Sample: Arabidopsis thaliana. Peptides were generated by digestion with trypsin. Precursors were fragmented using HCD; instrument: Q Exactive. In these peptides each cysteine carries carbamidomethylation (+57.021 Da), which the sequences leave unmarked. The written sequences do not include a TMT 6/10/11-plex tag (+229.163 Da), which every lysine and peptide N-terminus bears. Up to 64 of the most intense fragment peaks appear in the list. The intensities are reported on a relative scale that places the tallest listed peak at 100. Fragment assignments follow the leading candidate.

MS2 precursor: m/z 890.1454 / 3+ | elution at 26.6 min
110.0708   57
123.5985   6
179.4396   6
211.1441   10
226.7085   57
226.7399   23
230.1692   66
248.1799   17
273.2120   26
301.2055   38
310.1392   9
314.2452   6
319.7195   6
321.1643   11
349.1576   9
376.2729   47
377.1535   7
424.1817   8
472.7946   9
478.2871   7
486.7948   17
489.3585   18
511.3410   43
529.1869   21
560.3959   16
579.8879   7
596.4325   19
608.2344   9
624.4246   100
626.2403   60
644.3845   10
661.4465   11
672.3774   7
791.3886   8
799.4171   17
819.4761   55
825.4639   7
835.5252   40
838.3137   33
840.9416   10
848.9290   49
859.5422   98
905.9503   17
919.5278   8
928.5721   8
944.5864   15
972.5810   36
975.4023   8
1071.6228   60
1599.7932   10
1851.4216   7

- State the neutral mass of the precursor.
  2667.414 Da; that is (m/z − 1.00728) times 3.

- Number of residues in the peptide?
  It has 21 residues.

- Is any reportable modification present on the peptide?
  Modifications to report: none.

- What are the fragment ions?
  y1 +K = 376.2729, y2 +I = 489.3585, y3 +A = 560.3959, y4 +T = 661.4465, y6 +PT = 859.5422, y8 +PD = 1071.6228, y13 = 1599.7932, y14^2+ +P = 848.9290, b1 +A = 301.2055, b3 +PL = 511.3410, b4 +I = 624.4246, b6 +PN = 835.5252, b7 +H = 972.5810, b7^2+ = 486.7948, b13^2+ = 799.4171, y13-18^2+ = 791.3886, b7-17^2+ = 478.2871, a1 = 273.2120, a4 = 596.4325, a7 = 944.5864, internal-PL = 211.1441, internal-PPD = 310.1392, internal-PNH = 349.1576, internal-PPDN = 424.1817, internal-PDNSD = 529.1869, internal-PPDNSD = 626.2403, internal-PLIPNH = 672.3774, immonium H = 110.0708, intact tag = 230.1692

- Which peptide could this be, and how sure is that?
  APLIPNHPPDNSDPDPTTAIK
Certainty: confident, 99%